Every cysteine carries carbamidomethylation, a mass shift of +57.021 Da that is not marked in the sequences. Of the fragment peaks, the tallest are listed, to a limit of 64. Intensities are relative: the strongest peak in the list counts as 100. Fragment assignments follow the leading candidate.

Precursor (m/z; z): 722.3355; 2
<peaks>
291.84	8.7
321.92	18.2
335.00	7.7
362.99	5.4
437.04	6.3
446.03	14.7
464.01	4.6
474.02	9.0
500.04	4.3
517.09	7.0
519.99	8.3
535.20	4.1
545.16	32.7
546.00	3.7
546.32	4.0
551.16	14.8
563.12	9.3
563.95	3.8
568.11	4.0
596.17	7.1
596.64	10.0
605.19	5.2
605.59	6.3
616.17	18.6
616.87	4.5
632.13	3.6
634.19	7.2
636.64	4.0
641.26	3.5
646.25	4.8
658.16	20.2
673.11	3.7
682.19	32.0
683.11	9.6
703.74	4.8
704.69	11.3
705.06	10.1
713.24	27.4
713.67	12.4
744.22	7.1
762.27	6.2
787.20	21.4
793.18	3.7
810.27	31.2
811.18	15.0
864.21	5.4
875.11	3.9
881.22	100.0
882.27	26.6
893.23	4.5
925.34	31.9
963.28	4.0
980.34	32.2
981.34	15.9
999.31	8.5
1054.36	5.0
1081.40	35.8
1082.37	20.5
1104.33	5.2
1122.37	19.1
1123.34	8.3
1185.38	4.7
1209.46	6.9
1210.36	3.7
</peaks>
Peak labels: y3 437.04, y4 551.16, y5 682.19, y6 810.27, y7 881.22, y8 980.34, y9 1081.40, y11 1209.46, y11²⁺ 605.19, b4 362.99, b5 464.01, b6 563.12, b7 634.19, b8 762.27, b9 893.23, b11 1122.37, y6-NH3 793.18, y7-NH3 864.21, y8-NH3 963.28, b5-H2O 446.03, b6-H2O 545.16, b7-H2O 616.17, b8-H2O 744.22, b11-H2O 1104.33, a4 335.00, a6 535.20, p-H2O²⁺ 713.24, b6-H2O M+1 546.00, b6 M+1 563.95, y5 M+1 683.11, y6 M+1 811.18, y7 M+1 882.27, y8 M+1 981.34, y9 M+1 1082.37, b11 M+1 1123.34, y11 M+1 1210.36
Candidates, best first:
#1 YAGATVAQMNDFR | confident
Theoretical neutral mass: 1442.6612 Da
Mass error: -3.3 ppm
Share of listed intensity explained: 70%
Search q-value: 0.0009
Stretches of unproven order: Y1-A2, G3-A4, F12-R13

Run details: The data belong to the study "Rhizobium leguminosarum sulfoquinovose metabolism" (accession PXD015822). The analysed material came from Rhizobium cf. leguminosarum. The study examines how Rhizobium leguminosarum metabolises sulfoquinovose by comparing whole-cell proteomes of cultures grown with and without sulfoquinovose. Five biological replicates per growth condition were analysed by label-free quantification. Whole-cell lysates in SDS buffer, acetone precipitation, urea/thiourea resuspension, TCEP reduction, chloroacetamide alkylation, overnight trypsin digestion, C18 StageTip cleanup; label-free DDA on LTQ Orbitrap Elite. Sample conditions: material: whole cell lysate; treatment: sulfoquinovose. Enzyme: trypsin. Fragmentation was carried out by CID, with LTQ Orbitrap Elite as the instrument. Low-resolution MS/MS; allow 0.5 m/z on fragment masses.